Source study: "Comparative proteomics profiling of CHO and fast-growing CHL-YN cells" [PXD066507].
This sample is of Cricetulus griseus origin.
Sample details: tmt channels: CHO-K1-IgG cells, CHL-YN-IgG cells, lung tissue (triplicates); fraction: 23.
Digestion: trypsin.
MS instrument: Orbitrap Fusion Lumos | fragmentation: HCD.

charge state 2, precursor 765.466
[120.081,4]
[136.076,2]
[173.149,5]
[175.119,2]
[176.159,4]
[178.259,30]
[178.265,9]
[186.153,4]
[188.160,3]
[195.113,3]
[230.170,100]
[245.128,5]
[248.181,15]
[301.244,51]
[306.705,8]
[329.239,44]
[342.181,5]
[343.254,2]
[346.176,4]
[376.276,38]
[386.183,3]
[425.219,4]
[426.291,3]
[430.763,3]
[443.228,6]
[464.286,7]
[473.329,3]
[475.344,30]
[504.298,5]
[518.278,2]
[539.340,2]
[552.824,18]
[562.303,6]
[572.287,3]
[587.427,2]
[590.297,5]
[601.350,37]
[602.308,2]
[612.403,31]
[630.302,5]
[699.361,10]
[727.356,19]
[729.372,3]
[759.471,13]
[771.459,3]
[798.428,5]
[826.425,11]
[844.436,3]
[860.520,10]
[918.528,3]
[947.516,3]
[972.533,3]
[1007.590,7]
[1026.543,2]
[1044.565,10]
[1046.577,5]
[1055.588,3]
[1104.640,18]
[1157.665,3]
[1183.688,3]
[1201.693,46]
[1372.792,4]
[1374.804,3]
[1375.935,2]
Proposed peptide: (+229.16)-VPPFTFHVK(+229.16) (0.99)
Chemical formula: C70[13C]8H118N14[15N]2O15
Monoisotopic mass: 1528.9172 Da
Protein match: Caveolae associated 1 (Cavin1, G3HLX0)
Organism: Cricetulus griseus
Precursor neutral mass: 1528.917 Da
Matched peaks: 230.170: tag ion, 301.244: a1, 1201.693: y8, 329.239: b1, 376.276: y1, 601.350: y8²⁺, 612.403: y3, 475.344: y2, 727.356: internal PPFTFH, 1104.640: y7, 552.824: y7²⁺, 759.471: y4, 860.520: y5, 1007.590: y6, 443.228: internal PPFT, 245.128: internal PF, 342.181: internal PPF, 590.297: internal PPFTF, 630.302: internal PFTFH, 504.298: y6²⁺, 120.081: immonium F, 346.176: internal PFT, 729.372: internal PFTFHV, 1055.588: b7, 771.459: b5, 430.763: y5²⁺, 426.291: b2, 386.183: internal TFH, 918.528: b6, 1183.688: y8-H2O, 195.113: internal PP